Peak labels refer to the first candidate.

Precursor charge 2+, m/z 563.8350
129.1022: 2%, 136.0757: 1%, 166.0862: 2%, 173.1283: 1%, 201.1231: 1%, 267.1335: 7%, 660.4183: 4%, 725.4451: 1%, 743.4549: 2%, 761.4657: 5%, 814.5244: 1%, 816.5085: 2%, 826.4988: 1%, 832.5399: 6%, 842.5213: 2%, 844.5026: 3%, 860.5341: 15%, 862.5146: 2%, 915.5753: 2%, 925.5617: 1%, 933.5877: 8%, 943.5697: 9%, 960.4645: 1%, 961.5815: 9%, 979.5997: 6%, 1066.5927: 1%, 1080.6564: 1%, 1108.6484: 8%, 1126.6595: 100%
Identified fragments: 166.0862 is y1 | 267.1335 is y2 | 660.4183 is b5 | 761.4657 is b6 | 860.5341 is b7 | 961.5815 is b8 | 743.4549 is b6-H2O | 842.5213 is b7-H2O | 943.5697 is b8-H2O | 832.5399 is a7 | 933.5877 is a8 | 1126.6595 is prec | 136.0757 is imm(Y)
Call: YLRVKTVTF, probability 99%
Molecular formula: C54H87N13O13 | Explained intensity: 83% | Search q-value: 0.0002 | Protein's organism: Homo sapiens | Precursor neutral mass: 1125.655 Da

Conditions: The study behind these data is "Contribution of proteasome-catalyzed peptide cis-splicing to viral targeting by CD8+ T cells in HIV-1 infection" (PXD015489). Species: Homo sapiens. Experimental condition: strain: C8166; material: T cell line cells; treatment: uninfected; extract: HLA class I-bound peptides (W6/32 immunoprecipitation). The peptides were analyzed without enzymatic digestion. MS used: Orbitrap Fusion Lumos.